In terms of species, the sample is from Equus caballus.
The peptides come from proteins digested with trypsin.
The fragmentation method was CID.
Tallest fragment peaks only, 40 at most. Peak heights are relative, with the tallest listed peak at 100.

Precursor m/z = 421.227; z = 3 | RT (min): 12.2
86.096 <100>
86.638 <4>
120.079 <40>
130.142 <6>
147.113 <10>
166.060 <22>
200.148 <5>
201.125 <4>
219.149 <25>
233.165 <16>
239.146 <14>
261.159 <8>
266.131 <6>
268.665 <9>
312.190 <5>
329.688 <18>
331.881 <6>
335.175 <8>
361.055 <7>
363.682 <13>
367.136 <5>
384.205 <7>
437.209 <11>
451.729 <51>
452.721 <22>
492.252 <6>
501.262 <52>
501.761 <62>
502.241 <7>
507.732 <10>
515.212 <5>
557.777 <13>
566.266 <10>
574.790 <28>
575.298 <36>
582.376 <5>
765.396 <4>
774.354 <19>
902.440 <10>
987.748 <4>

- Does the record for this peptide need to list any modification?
  Negative.

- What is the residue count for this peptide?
  A total of 10 residues.

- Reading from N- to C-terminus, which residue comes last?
  Lysine, K.

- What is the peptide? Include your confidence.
  1. LFVHNDFNKK (99%)

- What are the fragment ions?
  86.096 (immonium L/I), 501.761 (y8 2+ 13C), 501.262 (y8 2+), 451.729 (y7 2+), 120.079 (immonium F), 574.790 (y9 2+), 233.165 (a2), 363.682 (b6 2+), 437.209 (b7 2+), 902.440 (y7), 147.113 (y1), 268.665 (y4 2+), 261.159 (b2), 384.205 (internal-FVH), 492.252 (y8-H2O 2+), 367.136 (internal-HND), 765.396 (y6)

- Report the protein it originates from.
  tryptase (LOC100067932, F6UD89), residues 127 to 136.

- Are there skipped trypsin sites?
  Cleavage was missed after K9, for a total of 1.